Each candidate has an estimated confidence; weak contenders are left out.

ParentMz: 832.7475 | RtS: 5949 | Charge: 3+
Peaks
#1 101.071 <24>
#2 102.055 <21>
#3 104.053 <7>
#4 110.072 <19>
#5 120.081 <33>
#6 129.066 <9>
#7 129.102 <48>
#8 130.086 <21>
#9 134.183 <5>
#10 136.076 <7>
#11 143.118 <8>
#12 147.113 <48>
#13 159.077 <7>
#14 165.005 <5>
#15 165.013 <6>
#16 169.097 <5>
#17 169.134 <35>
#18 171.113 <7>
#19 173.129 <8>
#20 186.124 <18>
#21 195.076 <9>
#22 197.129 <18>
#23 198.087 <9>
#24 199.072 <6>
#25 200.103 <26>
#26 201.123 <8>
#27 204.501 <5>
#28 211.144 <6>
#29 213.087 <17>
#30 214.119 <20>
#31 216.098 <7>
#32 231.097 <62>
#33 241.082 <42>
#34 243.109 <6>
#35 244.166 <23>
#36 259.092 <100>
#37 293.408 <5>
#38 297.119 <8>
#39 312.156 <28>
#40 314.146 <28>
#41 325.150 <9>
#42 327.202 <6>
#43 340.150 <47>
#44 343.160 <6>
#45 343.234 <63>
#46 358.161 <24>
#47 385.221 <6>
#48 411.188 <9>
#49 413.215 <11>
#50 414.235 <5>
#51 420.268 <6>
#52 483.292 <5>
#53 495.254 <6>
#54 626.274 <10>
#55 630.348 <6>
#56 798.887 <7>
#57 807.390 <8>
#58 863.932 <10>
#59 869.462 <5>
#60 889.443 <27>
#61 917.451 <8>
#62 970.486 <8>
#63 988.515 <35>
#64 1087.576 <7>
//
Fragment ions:
- b2, 259.092
- y3, 343.234
- a2, 231.097
- y1-H2O, 129.102
- y1, 147.113
- b3-H2O, 340.150
- b2-H2O, 241.082
- internal PV-CO, 169.134
- y9, 988.515
- internal AQN, 314.146
- y8, 889.443
- internal AQ, 200.103
- b3, 358.161
- imm. Q, 101.071
- y1-NH3, 130.086
- a1, 102.055
- internal NV, 214.119
- imm. H, 110.072
- internal NV-CO, 186.124
- internal PV, 197.129
- internal VAQN, 413.215
- y16(2+), 863.932
- b4-H2O, 411.188
- y15(2+), 807.390
- internal IS-CO, 173.129
- internal IS, 201.123
- internal VA-CO, 143.118
- b9, 970.486
- imm. M, 104.053
- y15-NH3(2+), 798.887
- y10, 1087.576
- internal GT, 159.077
- internal VA, 171.113
- y6, 630.348
- internal QN, 243.109
- internal NVI, 327.202
- internal NVIS, 414.235
- y5-H2O, 483.292
ID: EEVAQNVISMGNHVVQMEGTPVK
Probability correct: 99%
Calculated mass: 2495.2148 Da; Matched intensity: 78%; Cleavages seen: 11 of 22; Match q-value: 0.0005; Protein: N-myc-interactor (Nmi, O35309); Position in protein: 113-135; Precursor neutral mass: 2495.221 Da; Order taken from the database: A4-V7, M10-H13, Q16-M17, E18-T20, P21-V22

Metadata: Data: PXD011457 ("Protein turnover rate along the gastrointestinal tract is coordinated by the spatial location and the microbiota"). Taxon: Mus musculus. Conditions of this sample: fraction: SAX fraction pH 11. Digestion: trypsin. The fragmentation method was HCD.